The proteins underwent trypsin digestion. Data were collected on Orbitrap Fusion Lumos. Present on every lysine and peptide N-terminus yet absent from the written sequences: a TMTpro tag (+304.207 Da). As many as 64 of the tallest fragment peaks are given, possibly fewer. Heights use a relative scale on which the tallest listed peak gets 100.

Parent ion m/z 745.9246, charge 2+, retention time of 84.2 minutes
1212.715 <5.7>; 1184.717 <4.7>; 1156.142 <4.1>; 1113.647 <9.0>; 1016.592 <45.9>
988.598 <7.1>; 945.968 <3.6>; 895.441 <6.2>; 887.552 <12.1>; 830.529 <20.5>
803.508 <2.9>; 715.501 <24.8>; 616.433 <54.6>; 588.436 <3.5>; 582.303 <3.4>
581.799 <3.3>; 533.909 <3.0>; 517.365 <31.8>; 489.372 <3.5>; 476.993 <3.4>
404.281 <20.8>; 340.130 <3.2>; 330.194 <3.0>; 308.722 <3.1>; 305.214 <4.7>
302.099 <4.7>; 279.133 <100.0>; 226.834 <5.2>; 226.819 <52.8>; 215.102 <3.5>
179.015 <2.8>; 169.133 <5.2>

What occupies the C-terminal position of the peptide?
Residue: tyrosine (Y).

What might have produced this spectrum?
1) VLVVDGEPVPY (99%)

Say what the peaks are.
* 215.10 = internal-VD
* 279.13 = y2
* 302.10 = internal-DGE
* 305.21 = cleaved tag
* 404.28 = b1
* 489.37 = a2
* 517.37 = b2
* 588.44 = a3
* 616.43 = b3
* 715.50 = b4
* 830.53 = b5
* 887.55 = b6
* 988.60 = a7
* 1016.59 = b7
* 1113.65 = b8
* 1184.72 = a9
* 1212.72 = b9

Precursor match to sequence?
The calculated m/z comes out at 745.9249, for an error of -0.4 ppm.